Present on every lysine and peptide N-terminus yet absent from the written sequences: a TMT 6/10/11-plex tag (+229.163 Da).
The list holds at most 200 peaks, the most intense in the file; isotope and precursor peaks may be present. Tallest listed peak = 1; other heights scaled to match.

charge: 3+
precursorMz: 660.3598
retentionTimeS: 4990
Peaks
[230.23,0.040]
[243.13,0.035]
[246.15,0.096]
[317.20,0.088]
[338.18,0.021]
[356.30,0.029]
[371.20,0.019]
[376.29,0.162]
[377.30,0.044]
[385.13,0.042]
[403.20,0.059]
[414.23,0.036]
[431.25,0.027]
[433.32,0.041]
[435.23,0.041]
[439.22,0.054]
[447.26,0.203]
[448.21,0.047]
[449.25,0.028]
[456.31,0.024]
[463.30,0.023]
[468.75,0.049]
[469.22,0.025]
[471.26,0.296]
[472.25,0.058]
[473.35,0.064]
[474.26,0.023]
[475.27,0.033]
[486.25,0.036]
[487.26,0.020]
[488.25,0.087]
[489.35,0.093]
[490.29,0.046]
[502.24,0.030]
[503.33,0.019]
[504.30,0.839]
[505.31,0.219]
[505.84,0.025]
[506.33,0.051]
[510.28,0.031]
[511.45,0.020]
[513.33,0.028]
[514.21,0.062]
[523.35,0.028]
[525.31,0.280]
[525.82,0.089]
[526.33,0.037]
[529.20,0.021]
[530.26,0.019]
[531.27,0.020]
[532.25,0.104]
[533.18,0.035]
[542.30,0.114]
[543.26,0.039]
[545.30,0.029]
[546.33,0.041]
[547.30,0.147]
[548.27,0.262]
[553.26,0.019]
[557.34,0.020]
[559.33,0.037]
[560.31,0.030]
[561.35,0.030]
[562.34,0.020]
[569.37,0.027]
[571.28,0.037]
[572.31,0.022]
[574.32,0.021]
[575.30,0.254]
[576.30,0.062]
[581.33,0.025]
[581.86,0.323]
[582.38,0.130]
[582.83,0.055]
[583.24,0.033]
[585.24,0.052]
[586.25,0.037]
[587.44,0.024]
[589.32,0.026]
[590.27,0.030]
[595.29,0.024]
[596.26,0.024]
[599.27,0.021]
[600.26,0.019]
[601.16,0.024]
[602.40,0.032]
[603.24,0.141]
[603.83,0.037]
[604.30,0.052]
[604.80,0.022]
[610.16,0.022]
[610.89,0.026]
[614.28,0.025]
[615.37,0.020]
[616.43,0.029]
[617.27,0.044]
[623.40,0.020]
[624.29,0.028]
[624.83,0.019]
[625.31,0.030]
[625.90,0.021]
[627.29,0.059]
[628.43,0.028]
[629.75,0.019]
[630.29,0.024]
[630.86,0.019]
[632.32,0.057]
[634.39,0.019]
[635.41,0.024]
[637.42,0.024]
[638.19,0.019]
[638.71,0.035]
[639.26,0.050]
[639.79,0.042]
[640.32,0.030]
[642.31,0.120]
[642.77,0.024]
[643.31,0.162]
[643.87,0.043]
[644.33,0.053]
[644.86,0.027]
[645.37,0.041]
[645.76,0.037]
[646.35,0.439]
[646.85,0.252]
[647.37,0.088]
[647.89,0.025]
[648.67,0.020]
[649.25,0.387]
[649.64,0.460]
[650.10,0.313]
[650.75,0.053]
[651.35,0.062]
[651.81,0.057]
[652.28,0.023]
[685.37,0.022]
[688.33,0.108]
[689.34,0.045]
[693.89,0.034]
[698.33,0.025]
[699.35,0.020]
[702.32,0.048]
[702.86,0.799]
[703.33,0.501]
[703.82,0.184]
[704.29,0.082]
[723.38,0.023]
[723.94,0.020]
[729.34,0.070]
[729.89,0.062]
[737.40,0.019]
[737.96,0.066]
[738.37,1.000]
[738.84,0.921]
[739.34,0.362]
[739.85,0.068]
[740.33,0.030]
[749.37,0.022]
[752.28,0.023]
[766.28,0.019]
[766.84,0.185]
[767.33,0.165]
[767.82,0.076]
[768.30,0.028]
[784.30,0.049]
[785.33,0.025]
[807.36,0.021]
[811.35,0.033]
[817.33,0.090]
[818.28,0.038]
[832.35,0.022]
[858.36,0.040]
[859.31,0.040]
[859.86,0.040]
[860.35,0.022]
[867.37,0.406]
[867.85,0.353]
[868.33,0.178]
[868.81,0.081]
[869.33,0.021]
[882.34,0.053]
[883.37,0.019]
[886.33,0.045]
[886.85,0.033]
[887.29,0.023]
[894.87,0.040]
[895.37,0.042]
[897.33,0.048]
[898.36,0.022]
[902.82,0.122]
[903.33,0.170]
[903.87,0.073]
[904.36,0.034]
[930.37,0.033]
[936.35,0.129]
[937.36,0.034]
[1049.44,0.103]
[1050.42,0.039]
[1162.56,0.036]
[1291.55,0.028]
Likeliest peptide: EYLTAEILELAGNASR
Match confidence: probable, 90%
Alternatives: n/a
Chemical formula: C84[13C]4H144N21[15N]O29 | Monoisotopic mass: 1978.0574 Da | Error: +0.1 ppm | Matched intensity: 30% | Source protein: Histone H2A type 1-A (H2AC1, Q96QV6) | Position in protein: 57-72 | Protein's organism: Homo sapiens | Measured neutral mass: 1978.058 Da | Residues the ladder does not order: E1-L3, T4-E6, N13-S15
Assignments: 738.37 -> b11(2+); 504.30 -> y5; 702.86 -> b10(2+); 646.35 -> b9(2+); 581.86 -> b8(2+); 575.30 -> y6; 505.31 -> y5 iso1; 447.26 -> y4; 766.84 -> b12(2+); 903.33 -> b15(2+); 936.35 -> b6; 688.33 -> y7; 1049.44 -> b7; 817.33 -> y8; 576.30 -> y6 iso1; 448.21 -> y4 iso1; 689.34 -> y7 iso1; 1050.42 -> b7 iso1; 818.28 -> y8 iso1; 937.36 -> b6 iso1; 635.41 -> b3

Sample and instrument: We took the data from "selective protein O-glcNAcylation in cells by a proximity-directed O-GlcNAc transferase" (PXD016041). The sample was prepared from Homo sapiens. The study tests whether fusing a nanobody (against GFP or the EPEA tag) to a truncated O-GlcNAc transferase, OGT(4), directs O-GlcNAc onto selected target proteins in human cells without broadly changing global O-GlcNAc levels. Chemical proteomics and glycoproteomics compare nanobody-OGT(4) with global O-GlcNAc elevation. The protease here was trypsin. Acquired on LTQ Orbitrap with CID. Fragment tolerance: 0.5 m/z.